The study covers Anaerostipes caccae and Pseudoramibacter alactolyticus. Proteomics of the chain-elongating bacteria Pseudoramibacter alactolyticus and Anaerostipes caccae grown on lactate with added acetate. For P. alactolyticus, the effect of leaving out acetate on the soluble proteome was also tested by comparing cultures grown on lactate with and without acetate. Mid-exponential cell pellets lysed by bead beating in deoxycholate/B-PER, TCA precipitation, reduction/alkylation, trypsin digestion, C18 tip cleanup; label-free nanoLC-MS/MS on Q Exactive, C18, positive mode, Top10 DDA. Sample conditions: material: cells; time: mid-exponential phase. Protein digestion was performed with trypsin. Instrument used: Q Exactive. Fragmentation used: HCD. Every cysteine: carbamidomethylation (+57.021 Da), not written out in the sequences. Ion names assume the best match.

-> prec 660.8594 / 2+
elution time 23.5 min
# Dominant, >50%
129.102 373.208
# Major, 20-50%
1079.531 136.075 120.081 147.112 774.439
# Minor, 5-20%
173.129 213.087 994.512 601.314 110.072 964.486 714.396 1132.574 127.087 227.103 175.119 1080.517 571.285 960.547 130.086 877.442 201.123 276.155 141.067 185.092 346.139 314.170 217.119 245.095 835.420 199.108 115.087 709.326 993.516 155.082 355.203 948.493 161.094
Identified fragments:
ion	m/z
y1+ +K	147.112
y2+ +E	276.155
y3+ +P	373.208
y5+ +LD	601.314
y6+ +I	714.396
y8+ +SY	964.486
y9+ +D	1079.531
b8+	948.493
y1-H2O+	129.102
y1-NH3+	130.086
y3-H2O+	355.203
imm Y	136.075
Putative IDs:
  LKDSYILDPEK (confidence 99%)
Molecular formula: C60H97N13O20; Error: +5.3 ppm; Matched intensity: 52%; Bonds covered: 7 of 10; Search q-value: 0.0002; From protein: Aspartate carbamoyltransferase (pyrB, B0MCP3); Precursor neutral mass: 1319.704 Da; Stretches of unproven order: L1-K2, S4-Y5, L7-D8